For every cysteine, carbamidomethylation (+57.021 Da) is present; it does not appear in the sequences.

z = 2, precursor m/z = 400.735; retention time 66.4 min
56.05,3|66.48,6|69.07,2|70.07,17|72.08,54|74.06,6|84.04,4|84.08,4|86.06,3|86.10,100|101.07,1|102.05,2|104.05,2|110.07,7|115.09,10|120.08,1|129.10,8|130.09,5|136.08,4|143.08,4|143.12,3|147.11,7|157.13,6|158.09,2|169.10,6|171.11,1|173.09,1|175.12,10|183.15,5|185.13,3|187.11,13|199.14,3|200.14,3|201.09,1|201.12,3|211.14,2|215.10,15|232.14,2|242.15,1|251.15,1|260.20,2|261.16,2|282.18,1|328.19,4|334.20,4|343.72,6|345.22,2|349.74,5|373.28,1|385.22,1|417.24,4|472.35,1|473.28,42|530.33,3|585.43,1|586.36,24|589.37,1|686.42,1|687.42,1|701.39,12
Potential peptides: {"VDIAGLGR": "secure, 99%"}
PTMs: none
Monoisotopic mass: 799.4552 Da
Bonds covered: 6 of 7
From protein: Putative pre-mRNA-splicing factor ATP-dependent RNA helicase DHX32 (Dhx32, Q8BZS9)
Location: 437-444
Precursor neutral mass: 799.455 Da
Residues whose order the peaks leave open: A4-G5
Peak identities: [(175.12, "y(1)"), (232.14, "y(2)"), (345.22, "y(3)"), (473.28, "y(5)"), (586.36, "y(6)"), (701.39, "y(7)"), (215.10, "b(2)"), (158.09, "y(1)-NH3"), (385.22, "y(4)-NH3"), (187.11, "a(2)"), (143.12, "GL-CO internal"), (157.13, "IA-CO internal"), (171.11, "GL internal"), (185.13, "IA internal"), (242.15, "IAG internal"), (72.08, "immonium V"), (86.10, "immonium L/I")]

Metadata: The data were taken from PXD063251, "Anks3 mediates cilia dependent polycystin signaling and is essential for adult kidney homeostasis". Source species: Mus musculus. The study asks how Anks3 mediates cilia-dependent polycystin signaling in the kidney. Anks3 was immunoprecipitated from primary kidney cell cultures of an inducible Pkd1 conditional mouse line, with (Pkd1 knockout) or without (wild type) in vitro doxycycline induction, three mice each. The Anks3 interactors and phosphorylation changes were compared by label-free proteomics. Anti-Anks3 immunoprecipitation with Protein G magnetic beads; SDS-PAGE, 75 kDa band excised, in-gel reduction, alkylation and trypsin digestion; nanoACQUITY C18 nanoLC, Orbitrap HCD MS/MS, label-free quantitation, triplicate injections. Recorded for this sample: strain: Pkd1 flox/flox; Pax8rtTA; TetOCre; material: primary kidney cell culture; extract: anti-Anks3 immunoprecipitate, 75 kDa gel band. Enzyme: trypsin. Instrument | Q Exactive Plus.